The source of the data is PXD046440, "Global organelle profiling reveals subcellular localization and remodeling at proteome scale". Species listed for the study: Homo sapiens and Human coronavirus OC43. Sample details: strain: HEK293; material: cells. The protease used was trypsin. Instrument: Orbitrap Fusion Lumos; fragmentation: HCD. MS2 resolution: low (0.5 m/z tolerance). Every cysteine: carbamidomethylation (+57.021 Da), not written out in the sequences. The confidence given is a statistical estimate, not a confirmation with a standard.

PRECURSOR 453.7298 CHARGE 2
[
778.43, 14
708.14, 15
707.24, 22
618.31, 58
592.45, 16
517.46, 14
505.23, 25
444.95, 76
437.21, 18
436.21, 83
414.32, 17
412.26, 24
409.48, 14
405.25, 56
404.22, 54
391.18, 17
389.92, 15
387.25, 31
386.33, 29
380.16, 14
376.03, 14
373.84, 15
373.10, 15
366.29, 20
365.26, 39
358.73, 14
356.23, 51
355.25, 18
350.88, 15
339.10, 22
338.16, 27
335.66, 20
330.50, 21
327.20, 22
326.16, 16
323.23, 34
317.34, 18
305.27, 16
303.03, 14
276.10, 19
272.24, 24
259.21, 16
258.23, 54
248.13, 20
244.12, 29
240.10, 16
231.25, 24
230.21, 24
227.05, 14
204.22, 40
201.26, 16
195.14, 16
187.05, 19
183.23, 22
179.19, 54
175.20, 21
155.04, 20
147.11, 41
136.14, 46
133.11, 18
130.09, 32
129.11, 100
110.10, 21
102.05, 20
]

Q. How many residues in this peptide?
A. 9 residues long.

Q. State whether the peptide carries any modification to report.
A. None to report.

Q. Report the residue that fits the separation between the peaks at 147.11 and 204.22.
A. It works out to 57.11, which fits glycine (G) (residue mass 57.02).

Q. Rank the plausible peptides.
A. QADSTSIGK (99%)

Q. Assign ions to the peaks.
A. {"y1-H2O": 129.11, "y1": 147.11, "y2-NH3": 187.05, "y2": 204.22, "y3": 317.34, "y8++": 389.92, "y4": 404.22, "precursor-H2O++": 444.95, "y5": 505.23, "y6": 592.45, "y7": 707.24, "y8": 778.43}

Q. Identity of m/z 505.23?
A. The ion at m/z 505.23 is y5, corresponding to the last 5 residues (TSIGK), charge 1+.